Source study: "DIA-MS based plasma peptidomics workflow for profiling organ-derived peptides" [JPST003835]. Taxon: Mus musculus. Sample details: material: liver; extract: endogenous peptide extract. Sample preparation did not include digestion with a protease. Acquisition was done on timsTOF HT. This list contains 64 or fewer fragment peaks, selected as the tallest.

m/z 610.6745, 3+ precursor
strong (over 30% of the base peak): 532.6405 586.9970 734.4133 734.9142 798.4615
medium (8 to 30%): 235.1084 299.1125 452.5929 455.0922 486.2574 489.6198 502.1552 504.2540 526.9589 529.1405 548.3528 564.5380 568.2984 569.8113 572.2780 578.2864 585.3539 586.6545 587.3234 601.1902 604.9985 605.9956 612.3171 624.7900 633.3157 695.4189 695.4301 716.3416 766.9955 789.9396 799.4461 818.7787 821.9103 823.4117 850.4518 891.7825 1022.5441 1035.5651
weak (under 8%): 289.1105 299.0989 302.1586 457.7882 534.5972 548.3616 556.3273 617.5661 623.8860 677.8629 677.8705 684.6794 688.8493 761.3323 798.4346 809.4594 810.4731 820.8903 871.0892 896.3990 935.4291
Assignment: AYKIRYPENFFLLR
ID confidence: 99%
Modified residues: none
Molecular formula: C89H132N22O20
Calculated monoisotopic mass: 1828.9988 Da
Precursor mass error: +1.6 ppm
Bonds covered: 8 of 13
Protein match: Serine/threonine-protein phosphatase PP1-alpha catalytic subunit (Ppp1ca, P62137)
Location: 109-122
Neutral mass: 1829.002 Da
Residues whose order the peaks leave open: R5-Y6, P7-E8, F11-R14
Ions assigned: 798.4615 is y12++, 532.6405 is y12+++, 734.9142 is y11++ 13C, 734.4133 is y11++, 586.9970 is y13+++, 568.2984 is b9++, 789.9396 is y12-NH3++, 548.3528 is y4+, 695.4189 is y5+, 235.1084 is b2+, 633.3157 is b10-NH3++, 604.9985 is parent-NH3+++, 1035.5651 is y8+, 677.8705 is y10++, 809.4594 is y6+